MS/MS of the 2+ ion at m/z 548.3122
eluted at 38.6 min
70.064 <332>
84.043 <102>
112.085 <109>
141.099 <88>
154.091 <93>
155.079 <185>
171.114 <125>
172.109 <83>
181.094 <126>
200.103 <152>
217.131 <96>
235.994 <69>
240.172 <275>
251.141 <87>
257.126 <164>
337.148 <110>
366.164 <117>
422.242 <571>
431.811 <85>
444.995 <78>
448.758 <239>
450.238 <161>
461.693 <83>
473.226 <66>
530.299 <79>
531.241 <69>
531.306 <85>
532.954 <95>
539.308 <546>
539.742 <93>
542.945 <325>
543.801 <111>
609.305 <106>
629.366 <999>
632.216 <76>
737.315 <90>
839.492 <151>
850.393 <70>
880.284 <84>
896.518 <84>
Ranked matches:
  QAGPIPGINTK, 90%
Chemical formula: C48H82N14O15 | Intensity explained: 52% | Bonds covered: 3 of 10 | Stretches of unproven order: Q1-A2, P4-I5, P6-K11
Annotated peaks: 70.064 (Imm-P), 84.043 (Imm-Q-NH3), 155.079 (int. GP), 171.114 (int. GI), 172.109 (a2), 200.103 (b2), 257.126 (b3), 337.148 (b4-NH3), 448.758 (y9^2+), 450.238 (b5-NH3), 539.308 (precursor-H2O^2+), 629.366 (y6), 839.492 (y8), 896.518 (y9)

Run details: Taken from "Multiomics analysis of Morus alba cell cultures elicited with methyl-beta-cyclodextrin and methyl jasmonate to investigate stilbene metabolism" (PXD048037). Derived from Morus alba. Conditions of this sample: material: suspension culture cells; extract: total protein, phenol extraction, tryptic digest; treatment: control (unelicited); time: 72 h. The peptides come from proteins digested with trypsin. Peptides were fragmented with CID and the spectra were recorded on 6550 iFunnel Q-TOF LC/MS.